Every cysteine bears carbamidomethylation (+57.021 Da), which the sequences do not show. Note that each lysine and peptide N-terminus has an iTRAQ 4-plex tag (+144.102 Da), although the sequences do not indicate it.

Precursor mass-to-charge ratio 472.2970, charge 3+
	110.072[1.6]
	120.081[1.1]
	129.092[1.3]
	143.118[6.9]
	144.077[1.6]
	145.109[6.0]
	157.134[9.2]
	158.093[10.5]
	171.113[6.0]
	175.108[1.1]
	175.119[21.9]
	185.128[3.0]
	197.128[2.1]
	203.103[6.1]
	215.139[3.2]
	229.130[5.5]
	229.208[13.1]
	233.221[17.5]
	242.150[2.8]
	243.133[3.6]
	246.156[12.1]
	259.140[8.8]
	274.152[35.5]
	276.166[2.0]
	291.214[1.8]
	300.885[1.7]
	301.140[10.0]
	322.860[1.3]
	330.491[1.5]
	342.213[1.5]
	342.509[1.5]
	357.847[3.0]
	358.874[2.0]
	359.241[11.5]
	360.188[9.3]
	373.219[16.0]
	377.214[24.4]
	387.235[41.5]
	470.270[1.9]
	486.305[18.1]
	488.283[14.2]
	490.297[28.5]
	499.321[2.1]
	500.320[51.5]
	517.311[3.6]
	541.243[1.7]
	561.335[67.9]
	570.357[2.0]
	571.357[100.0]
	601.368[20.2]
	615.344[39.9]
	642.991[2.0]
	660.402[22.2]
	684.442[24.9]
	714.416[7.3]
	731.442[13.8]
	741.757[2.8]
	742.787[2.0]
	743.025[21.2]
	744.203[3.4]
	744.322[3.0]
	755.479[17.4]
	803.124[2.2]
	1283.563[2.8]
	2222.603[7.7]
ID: ELIAIAVAITTR - 0.99
Theoretical neutral mass: 1413.8677 Da; Mass error: +1.0 ppm; Measured neutral mass: 1413.869 Da; Order taken from the database: none
Peak labels:
| m/z | ion |
|---|---|
| 175.119 | y1 |
| 276.166 | y2 |
| 377.214 | y3 |
| 490.297 | y4 |
| 561.335 | y5 |
| 660.402 | y6 |
| 731.442 | y7 |
| 274.152 | b1 |
| 387.235 | b2 |
| 500.320 | b3 |
| 571.357 | b4 |
| 684.442 | b5 |
| 755.479 | b6 |
| 158.093 | y1-NH3 |
| 259.140 | y2-NH3 |
| 360.188 | y3-NH3 |
| 714.416 | y7-NH3 |
| 246.156 | a1 |
| 359.241 | a2 |
| 143.118 | int(AV-CO) |
| 157.134 | int(IA-CO) |
| 171.113 | int(AV) |
| 175.108 | int(TT-CO) |
| 185.128 | int(IA) |
| 197.128 | int(IT-H2O) |
| 203.103 | int(TT) |
| 215.139 | int(IT) |
| 242.150 | int(AVA) |
| 145.109 | tag ion |
Probable second peptide in the scan: EVLEVVLELAR [z=3] - b2 373.219, b3 486.305, y4 488.283, y5 601.368, b4 615.344

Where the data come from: In terms of species, the sample is from Neisseria gonorrhoeae. Conditions of this sample: material: cells; medium: GC agar; time: 20 h growth; extract: whole-cell lysate, tryptic peptides; itraq channels: reference strain ATCC 49226 (114) and three cephalosporin-resistant clinical isolates (115, 116, 117). Digested with trypsin. Instrument | Q Exactive.